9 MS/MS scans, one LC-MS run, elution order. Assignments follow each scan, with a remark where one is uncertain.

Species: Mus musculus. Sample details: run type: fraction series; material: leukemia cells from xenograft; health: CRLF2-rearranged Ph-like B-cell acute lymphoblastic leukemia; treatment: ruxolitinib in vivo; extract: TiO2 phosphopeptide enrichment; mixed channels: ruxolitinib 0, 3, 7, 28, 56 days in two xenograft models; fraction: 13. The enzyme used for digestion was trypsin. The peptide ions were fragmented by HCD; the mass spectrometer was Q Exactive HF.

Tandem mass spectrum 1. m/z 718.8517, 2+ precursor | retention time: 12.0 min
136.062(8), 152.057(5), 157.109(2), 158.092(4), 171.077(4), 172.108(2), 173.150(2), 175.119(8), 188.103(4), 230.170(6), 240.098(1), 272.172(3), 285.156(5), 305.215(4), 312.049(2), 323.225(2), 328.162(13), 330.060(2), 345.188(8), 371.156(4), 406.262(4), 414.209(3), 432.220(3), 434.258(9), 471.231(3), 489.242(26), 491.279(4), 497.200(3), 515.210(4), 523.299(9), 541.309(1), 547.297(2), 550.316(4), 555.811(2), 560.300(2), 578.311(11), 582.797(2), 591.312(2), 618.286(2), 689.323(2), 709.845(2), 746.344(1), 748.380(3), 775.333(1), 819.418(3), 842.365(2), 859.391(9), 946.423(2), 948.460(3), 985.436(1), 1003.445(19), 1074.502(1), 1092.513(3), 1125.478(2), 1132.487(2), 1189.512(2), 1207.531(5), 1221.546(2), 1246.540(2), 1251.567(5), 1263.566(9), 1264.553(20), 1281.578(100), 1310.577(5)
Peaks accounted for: {"y1+ +R": 175.119, "y3+ +P(+15.99)G": 345.188, "y4+ +S": 432.220, "y5+ +G": 489.242, "y6+ +E": 618.286, "y7+ +A": 689.323, "y8+ +G": 746.344, "y9+ +P(+15.99)": 859.391, "y10+ +S": 946.423, "y11+ +G": 1003.445, "b1+ +(+304.21)-E": 434.258, "b2+ +G": 491.279, "b3+ +S": 578.311, "b5+ +P(+15.99)G": 748.380, "b6+ +A": 819.418, "b7+ +E": 948.460, "b9+ +GS": 1092.513, "y1-H2O+": 157.109, "y1-NH3+": 158.092, "y3-NH3+": 328.162, "y4-H2O+": 414.209, "y5-H2O+": 471.231, "y9-NH3+": 842.365, "y11-H2O+": 985.436, "b3-H2O+": 560.300, "b9-H2O+": 1074.502, "a1+": 406.262, "a3+": 550.316, "prec-H2O++": 709.845, "internal P(+15.99)GAE": 371.156, "internal P(+15.99)GAEGS": 515.210, "intact tag": 305.215}
Likeliest peptide: (+304.21)-EGSP(+15.99)GAEGSP(+15.99)GR (likely, 75%)
Observed mass: 1435.689 Da

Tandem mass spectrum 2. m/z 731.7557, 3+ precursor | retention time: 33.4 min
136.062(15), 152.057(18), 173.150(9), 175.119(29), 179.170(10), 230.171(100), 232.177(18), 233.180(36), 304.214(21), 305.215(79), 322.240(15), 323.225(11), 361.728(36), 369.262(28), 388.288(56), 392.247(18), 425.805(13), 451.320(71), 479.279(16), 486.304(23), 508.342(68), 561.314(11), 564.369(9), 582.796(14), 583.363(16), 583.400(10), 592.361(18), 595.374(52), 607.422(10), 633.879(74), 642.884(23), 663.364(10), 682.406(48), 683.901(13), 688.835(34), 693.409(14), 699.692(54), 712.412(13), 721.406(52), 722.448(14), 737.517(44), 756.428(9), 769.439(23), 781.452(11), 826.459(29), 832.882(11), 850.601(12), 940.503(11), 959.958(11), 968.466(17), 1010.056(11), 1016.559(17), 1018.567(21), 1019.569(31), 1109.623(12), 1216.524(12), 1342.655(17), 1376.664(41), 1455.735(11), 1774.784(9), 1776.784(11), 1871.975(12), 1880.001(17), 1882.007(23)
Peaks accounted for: {"y1+ +K(+304.21)": 451.320, "y2+ +G": 508.342, "y3+ +S": 595.374, "y4+ +S": 682.406, "y5+ +S": 769.439, "y6+ +G": 826.459, "y7+ +N": 940.503, "y13+": 1342.655, "y14+ +L": 1455.735, "b1+ +(+304.21)-K(+304.21)": 737.517, "b1++": 369.262, "b2+ +L": 850.601, "b2++": 425.805, "b7++": 583.363, "b9++ +SN": 683.901, "b10++ +G": 712.412, "intact tag": 305.215}
Likeliest peptide: (+304.21)-K(+304.21)LGGSGGSNGSSSGK(+304.21) picked at isotope +1 (confident, 99%)
Modified residues: a TMTpro tag on the N-terminus, a TMTpro tag on K1 and a TMTpro tag on K15
Molecular formula: C73[13C]21H161N21[15N]6O31
Theoretical neutral mass: 2191.2378 Da
Bonds covered: 10 of 14
Protein match: RNA-binding protein 15 (Rbm15, Q0VBL3)
Observed mass: 2192.245 Da (M+1 peak)

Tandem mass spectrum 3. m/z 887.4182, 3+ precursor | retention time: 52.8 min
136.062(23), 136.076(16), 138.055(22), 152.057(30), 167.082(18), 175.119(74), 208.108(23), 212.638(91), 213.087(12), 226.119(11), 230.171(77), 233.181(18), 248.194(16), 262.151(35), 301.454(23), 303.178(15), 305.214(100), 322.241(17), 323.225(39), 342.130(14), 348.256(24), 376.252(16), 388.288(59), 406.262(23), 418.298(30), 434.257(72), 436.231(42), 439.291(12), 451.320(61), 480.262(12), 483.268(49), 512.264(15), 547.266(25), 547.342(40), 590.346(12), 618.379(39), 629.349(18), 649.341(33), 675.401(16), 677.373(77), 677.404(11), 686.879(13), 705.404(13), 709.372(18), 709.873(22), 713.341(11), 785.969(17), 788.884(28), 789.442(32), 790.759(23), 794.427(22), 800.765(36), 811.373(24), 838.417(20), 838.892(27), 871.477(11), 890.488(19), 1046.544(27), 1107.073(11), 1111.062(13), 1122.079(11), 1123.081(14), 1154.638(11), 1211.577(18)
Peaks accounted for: {"y1+ +R": 175.119, "y2+ +Q": 303.178, "y4+ +PM(+15.99)": 547.266, "b1+ +(+304.21)-E": 434.257, "b2+ +L": 547.342, "b3+ +A": 618.379, "b4+ +G": 675.401, "b5+ +N": 789.442, "b6+ +T": 890.488, "y4-CH4SO+": 483.268, "y6-H3PO4+": 713.341, "y9-H3PO4++": 512.264, "y13-H3PO4++": 709.372, "b8-H3PO4+": 1046.544, "a1+": 406.262, "intact tag": 305.214, "y13-H3PO4++ M+1": 709.873}
Likeliest peptide: (+304.21)-ELAGNTSS(+79.97)PPLSPGRPS(+79.97)PM(+15.99)QR picked at isotope +1 (possible, 50%) or (+304.21)-ELAGNTS(+79.97)SPPLSPGRPS(+79.97)PM(+15.99)QR picked at isotope +1 (unlikely, 35%) or (+304.21)-ELAGNT(+79.97)SSPPLSPGRPS(+79.97)PM(+15.99)QR picked at isotope +1 (unlikely, 5%)
Protein match: BCL11 transcription factor A (Bcl11a, Q9QYE3)
Observed mass: 2659.233 Da (M+1 peak)

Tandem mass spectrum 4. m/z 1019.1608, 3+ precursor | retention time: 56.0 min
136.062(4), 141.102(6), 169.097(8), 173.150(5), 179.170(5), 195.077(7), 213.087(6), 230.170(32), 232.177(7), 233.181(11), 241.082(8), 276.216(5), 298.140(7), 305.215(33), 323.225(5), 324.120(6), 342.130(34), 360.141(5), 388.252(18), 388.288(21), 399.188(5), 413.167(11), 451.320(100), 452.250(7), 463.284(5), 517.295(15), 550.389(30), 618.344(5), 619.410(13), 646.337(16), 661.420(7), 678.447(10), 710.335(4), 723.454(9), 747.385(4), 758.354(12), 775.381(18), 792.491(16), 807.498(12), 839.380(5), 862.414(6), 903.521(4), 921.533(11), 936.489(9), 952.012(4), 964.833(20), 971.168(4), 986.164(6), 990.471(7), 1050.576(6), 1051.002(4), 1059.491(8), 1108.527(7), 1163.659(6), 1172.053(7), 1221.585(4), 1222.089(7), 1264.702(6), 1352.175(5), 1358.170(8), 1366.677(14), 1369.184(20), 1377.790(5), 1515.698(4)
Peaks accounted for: {"y1+ +K(+304.21)": 451.320, "y2+ +V": 550.389, "y3+ +Q": 678.447, "y4+ +N": 792.491, "y5+ +E": 921.533, "y6+ +E": 1050.576, "y7+ +L": 1163.659, "y8+ +T": 1264.702, "y9+ +L": 1377.790, "b1+ +(+304.21)-M(+15.99)": 452.250, "b3+ +EE": 710.335, "b4+ +E": 839.380, "y3-NH3+": 661.420, "y5-H2O+": 903.521, "y14-H3PO4++": 952.012, "b2-CH4SO+": 517.295, "b3-CH4SO+": 646.337, "b4-CH4SO+": 775.381, "b5-CH4SO+": 862.414, "b6-CH4SO+": 990.471, "prec-H3PO4+++": 986.164, "intact tag": 305.215}
Likeliest peptide: (+304.21)-M(+15.99)EEESQS(+79.97)QGRDLTLEENQVK(+304.21) picked at isotope +1 (likely, 65%) or (+304.21)-M(+15.99)EEES(+79.97)QSQGRDLTLEENQVK(+304.21) picked at isotope +1 (unlikely, 30%)
Protein match: Structural maintenance of chromosomes protein 1A (Smc1a, Q9CU62)
Observed mass: 3054.461 Da (M+1 peak)

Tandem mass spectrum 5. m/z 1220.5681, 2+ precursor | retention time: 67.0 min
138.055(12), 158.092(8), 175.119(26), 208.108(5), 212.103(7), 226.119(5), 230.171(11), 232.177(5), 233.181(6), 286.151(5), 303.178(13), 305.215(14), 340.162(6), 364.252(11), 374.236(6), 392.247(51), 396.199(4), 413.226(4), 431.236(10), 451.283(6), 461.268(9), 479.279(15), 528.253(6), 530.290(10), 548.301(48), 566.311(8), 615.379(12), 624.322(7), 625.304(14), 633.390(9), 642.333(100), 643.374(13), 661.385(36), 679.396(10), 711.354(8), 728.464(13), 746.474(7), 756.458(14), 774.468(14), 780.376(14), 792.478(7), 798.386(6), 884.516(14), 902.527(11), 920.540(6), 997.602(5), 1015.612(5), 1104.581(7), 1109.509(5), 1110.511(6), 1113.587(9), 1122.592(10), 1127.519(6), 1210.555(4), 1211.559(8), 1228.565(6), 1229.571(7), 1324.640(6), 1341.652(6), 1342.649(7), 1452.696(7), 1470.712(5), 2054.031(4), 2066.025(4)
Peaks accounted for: {"y1+ +R": 175.119, "y2+ +Q": 303.178, "y3+ +Q": 431.236, "y5+ +PN": 642.333, "b1+ +(+304.21)-S": 392.247, "b2+ +S": 479.279, "b7+": 1113.587, "y1-NH3+": 158.092, "y2-NH3+": 286.151, "y3-H2O+": 413.226, "y4-NH3+": 528.253, "y5-NH3+": 625.304, "y6-H3PO4+": 711.354, "y7-H3PO4+": 798.386, "y10-H3PO4+": 1127.519, "y11-H3PO4+": 1228.565, "y12-H3PO4+": 1341.652, "b2-H2O+": 461.268, "b3-H3PO4+": 548.301, "b4-H3PO4+": 661.385, "b5-H3PO4+": 774.468, "b6-H3PO4+": 902.527, "b7-H3PO4+": 1015.612, "a1+": 364.252, "a2+": 451.283, "prec-NH3++": 1211.559, "internal PN": 212.103, "internal PNQ": 340.162, "intact tag": 305.215, "y11-H3PO4+ M+1": 1229.571, "y12-H3PO4+ M+1": 1342.649}
Likeliest peptide: (+304.21)-SSS(+79.97)LIQLTSQNSS(+79.97)PNQQR picked at isotope +1 (probable, 95%)
Modified residues: a TMTpro tag on the N-terminus, phosphorylation on S3 and phosphorylation on S13
Molecular formula: C87[13C]7H162N28[15N]2O41P2
Theoretical neutral mass: 2438.1165 Da
Bonds covered: 7 of 17
Protein match: Cleavage and polyadenylation specificity factor subunit 4 (Cpsf4, E0CXT7)
Observed mass: 2439.122 Da (M+1 peak)

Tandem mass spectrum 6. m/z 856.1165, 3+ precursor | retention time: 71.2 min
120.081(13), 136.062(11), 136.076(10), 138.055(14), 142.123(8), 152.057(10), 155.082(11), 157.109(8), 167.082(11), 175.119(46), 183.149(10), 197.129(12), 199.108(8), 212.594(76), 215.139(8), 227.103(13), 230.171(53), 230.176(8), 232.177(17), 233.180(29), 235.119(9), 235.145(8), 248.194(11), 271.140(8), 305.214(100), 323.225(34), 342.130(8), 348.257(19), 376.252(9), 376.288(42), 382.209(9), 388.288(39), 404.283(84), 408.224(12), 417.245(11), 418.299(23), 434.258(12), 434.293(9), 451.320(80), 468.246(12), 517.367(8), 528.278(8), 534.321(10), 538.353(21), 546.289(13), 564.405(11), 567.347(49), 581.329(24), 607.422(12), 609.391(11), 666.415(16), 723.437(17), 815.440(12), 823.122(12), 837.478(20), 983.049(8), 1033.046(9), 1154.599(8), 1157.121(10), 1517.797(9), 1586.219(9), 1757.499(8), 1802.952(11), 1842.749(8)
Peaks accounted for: {"y1+ +R": 175.119, "y3+ +LE": 417.245, "y4+ +E": 546.289, "b1+ +(+304.21)-V": 404.283, "b2+ +Y": 567.347, "b3+ +V": 666.415, "b4+ +G": 723.437, "b5+ +N": 837.478, "y1-H2O+": 157.109, "y4-H2O+": 528.278, "y11-H3PO4+": 1517.797, "a1+": 376.288, "prec-H3PO4+++": 823.122, "internal VGN": 271.140, "imm. Y": 136.076, "intact tag": 305.214}
Likeliest peptide: (+304.21)-VYVGNLGNNGNK(+304.21)T(+79.97)ELER picked at isotope +1 (confident, 98%)
Modified residues: a TMTpro tag on the N-terminus, a TMTpro tag on K12 and phosphorylation on T13
Molecular formula: C95[13C]14H180N27[15N]4O37P
Theoretical neutral mass: 2564.3245 Da
Bonds covered: 8 of 16
Protein match: Serine/arginine-rich splicing factor 3 (Srsf3, P84104)
Observed mass: 2565.328 Da (M+1 peak)

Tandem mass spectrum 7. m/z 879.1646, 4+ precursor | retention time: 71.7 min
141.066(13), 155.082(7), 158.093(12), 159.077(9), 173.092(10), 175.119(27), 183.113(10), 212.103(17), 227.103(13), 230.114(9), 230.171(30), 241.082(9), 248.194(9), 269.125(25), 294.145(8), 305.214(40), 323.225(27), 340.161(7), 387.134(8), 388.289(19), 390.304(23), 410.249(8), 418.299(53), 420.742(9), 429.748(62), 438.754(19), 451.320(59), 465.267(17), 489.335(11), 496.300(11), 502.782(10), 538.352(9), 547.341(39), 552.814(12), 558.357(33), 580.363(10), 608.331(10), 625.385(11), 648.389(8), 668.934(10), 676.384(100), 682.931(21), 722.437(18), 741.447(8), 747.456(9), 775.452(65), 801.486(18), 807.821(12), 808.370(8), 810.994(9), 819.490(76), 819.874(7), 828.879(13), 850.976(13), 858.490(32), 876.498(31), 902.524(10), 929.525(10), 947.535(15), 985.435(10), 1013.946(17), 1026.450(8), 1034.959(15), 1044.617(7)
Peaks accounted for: {"y1+ +R": 175.119, "b1+ +(+304.21)-L": 418.299, "b2+ +E": 547.341, "b3+ +E": 676.384, "b4+ +V": 775.452, "b5+ +T": 876.498, "b6+ +A": 947.535, "y1-NH3+": 158.093, "y13-H3PO4++": 828.879, "y17-H3PO4++": 1034.959, "b5-H2O+": 858.490, "b6-H2O+": 929.525, "a1+": 390.304, "a3+": 648.389, "a4+": 747.456, "internal TAG-H2O": 212.103, "internal TAG": 230.114, "internal EPC(+57.02)": 387.134, "intact tag": 305.214}
Likeliest peptide: (+304.21)-LEEVTAGTQLGPEEPC(+57.02)EQEDDNRS(+79.97)LRR picked at isotope +1 (likely, 65%) or (+304.21)-LEEVTAGT(+79.97)QLGPEEPC(+57.02)EQEDDNRSLRR picked at isotope +1 (unlikely, 25%)
Protein match: DNA (cytosine-5)-methyltransferase 1 (Dnmt1, P13864)
Observed mass: 3512.629 Da (M+1 peak)

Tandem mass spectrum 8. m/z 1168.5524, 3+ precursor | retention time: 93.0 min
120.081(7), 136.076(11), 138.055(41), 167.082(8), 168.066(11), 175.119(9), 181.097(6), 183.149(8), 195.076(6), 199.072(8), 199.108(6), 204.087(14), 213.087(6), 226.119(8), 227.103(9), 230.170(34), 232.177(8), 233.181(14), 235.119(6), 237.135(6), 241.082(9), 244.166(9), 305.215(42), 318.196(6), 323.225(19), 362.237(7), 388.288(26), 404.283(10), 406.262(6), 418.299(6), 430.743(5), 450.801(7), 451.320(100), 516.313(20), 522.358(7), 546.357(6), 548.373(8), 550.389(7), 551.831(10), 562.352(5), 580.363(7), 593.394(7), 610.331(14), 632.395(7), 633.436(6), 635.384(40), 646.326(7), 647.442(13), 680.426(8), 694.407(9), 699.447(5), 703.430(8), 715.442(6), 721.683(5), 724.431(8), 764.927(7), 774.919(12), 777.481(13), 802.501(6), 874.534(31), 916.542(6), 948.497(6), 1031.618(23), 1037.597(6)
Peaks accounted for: {"y1+ +K(+304.21)": 451.320, "y2+ +E": 580.363, "y3+ +N": 694.407, "b3++ +(+304.21)-RLA": 323.225, "b6++ +ALA": 450.801, "y2-H2O+": 562.352, "b4-NH3+": 699.447, "intact tag": 305.215}
Likeliest peptide: (+304.21)-RLAALALASSENSS(+79.97)T(+79.97)PEEC(+57.02)EEVNEK(+304.21) picked at isotope +1 (unlikely, 15%) or (+304.21)-RLAALALASSENS(+79.97)ST(+79.97)PEEC(+57.02)EEVNEK(+304.21) picked at isotope +1 (unlikely, 10%) or (+304.21)-RLAALALASS(+79.97)ENSST(+79.97)PEEC(+57.02)EEVNEK(+304.21) picked at isotope +1 (unlikely, 5%) or (+304.21)-RLAALALASSENS(+79.97)S(+79.97)TPEEC(+57.02)EEVNEK(+304.21) picked at isotope +1 (unlikely, 5%)
Observed mass: 3502.635 Da (M+1 peak)

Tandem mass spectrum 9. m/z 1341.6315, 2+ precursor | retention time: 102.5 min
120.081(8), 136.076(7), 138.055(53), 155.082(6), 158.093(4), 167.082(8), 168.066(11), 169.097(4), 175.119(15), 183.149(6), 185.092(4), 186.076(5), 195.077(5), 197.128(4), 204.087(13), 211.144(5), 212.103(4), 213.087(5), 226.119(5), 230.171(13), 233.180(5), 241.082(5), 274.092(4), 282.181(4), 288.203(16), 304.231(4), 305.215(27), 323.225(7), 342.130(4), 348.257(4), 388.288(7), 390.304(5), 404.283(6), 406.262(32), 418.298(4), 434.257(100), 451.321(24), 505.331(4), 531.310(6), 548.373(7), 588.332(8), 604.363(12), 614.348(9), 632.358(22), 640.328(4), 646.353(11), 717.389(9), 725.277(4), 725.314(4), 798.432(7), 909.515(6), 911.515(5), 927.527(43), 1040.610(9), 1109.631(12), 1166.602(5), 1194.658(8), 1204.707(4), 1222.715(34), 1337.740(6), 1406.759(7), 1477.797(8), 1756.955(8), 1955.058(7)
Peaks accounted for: {"y1+ +R": 175.119, "y2+ +L": 288.203, "y5+ +TQE": 646.353, "y6+ +A": 717.389, "y8+ +PI": 927.527, "y9+ +L": 1040.610, "b1+ +(+304.21)-E": 434.257, "b2+ +P": 531.310, "b3+ +T": 632.358, "y1-NH3+": 158.093, "y8-H2O+": 909.515, "y10-H3PO4+": 1109.631, "y11-H3PO4+": 1222.715, "y12-H3PO4+": 1337.740, "b3-H2O+": 614.348, "b5-H3PO4+": 798.432, "b6-H3PO4+": 911.515, "a1+": 406.262, "a3+": 604.363, "internal LP-CO": 183.149, "internal LP": 211.144, "internal PIA": 282.181, "internal PIATQE": 640.328, "intact tag": 305.215}
Likeliest peptide: (+304.21)-EPTPS(+79.97)IAS(+79.97)DIS(+79.97)LPIATQELR (probable, 95%)
Modified residues: a TMTpro tag on the N-terminus, phosphorylation on S5, phosphorylation on S8 and phosphorylation on S11
Molecular formula: C101[13C]7H184N25[15N]2O45P3
Theoretical neutral mass: 2681.2328 Da
Error: +5.8 ppm
Bonds covered: 9 of 19
Protein match: Extended synaptotagmin-2 (Esyt2, Q3TZZ7)
Observed mass: 2681.248 Da